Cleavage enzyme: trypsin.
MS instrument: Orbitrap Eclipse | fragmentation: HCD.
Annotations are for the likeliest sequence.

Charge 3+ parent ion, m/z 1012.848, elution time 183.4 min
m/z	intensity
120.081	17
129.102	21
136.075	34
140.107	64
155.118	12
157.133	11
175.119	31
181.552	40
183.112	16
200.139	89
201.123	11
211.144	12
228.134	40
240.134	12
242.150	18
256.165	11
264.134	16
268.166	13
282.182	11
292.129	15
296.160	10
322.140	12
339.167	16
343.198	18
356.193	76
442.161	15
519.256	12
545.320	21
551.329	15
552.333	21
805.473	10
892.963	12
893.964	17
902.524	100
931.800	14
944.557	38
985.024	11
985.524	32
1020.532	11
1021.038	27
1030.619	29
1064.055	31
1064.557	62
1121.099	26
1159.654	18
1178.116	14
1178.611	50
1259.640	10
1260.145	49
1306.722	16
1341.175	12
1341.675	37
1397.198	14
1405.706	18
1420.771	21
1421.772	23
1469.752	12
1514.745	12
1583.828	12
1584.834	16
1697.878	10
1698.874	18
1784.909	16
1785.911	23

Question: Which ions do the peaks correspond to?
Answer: 175.119 -> y1 | 545.320 -> y4 | 805.473 -> y6 | 902.524 -> y7 | 1030.619 -> y8 | 1159.654 -> y9 | 1306.722 -> y10 | 1420.771 -> y11 | 1583.828 -> y12 | 1697.878 -> y13 | 1784.909 -> y14 | 892.963 -> y14(2+) | 985.024 -> y15(2+) | 1020.532 -> y16(2+) | 1064.055 -> y17(2+) | 1178.116 -> y19(2+) | 1259.640 -> y20(2+) | 1341.175 -> y21(2+) | 228.134 -> b2 | 356.193 -> b3 | 519.256 -> b4 | 339.167 -> b3-NH3 | 200.139 -> a2 | 183.112 -> internal IS-H2O | 201.123 -> internal IS | 242.150 -> internal LQ | 256.165 -> internal AK(+56.03) | 264.134 -> internal QY-CO | 292.129 -> internal QY | 343.198 -> internal SAK(+56.03) | 442.161 -> internal YYD | 120.081 -> Imm-F | 136.075 -> Imm-Y | 1064.557 -> y17(2+)+i | 1341.675 -> y21(2+)+i | 1421.772 -> y11+i | 1584.834 -> y12+i | 1698.874 -> y13+i | 1785.911 -> y14+i

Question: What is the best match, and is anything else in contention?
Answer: NLQYYDISAK(+56.03)SNYNFEKPFLWLAR
Estimated confidence: 0.90
Could also be: none close

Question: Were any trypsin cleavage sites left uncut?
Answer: Zero.

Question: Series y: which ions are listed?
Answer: y1, y4, y6, y7, y8, y9, y10, y11, y12, y13, y14, y15, y16, y17, y19, y20 and y21.

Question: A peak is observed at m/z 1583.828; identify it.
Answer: That's y12 at m/z 1583.828, in other words the last 12 residues (YNFEKPFLWLAR), charge 1+.

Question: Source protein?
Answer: GTP-binding nuclear protein Ran (RAN, P62826, Homo sapiens), residues 143 to 166.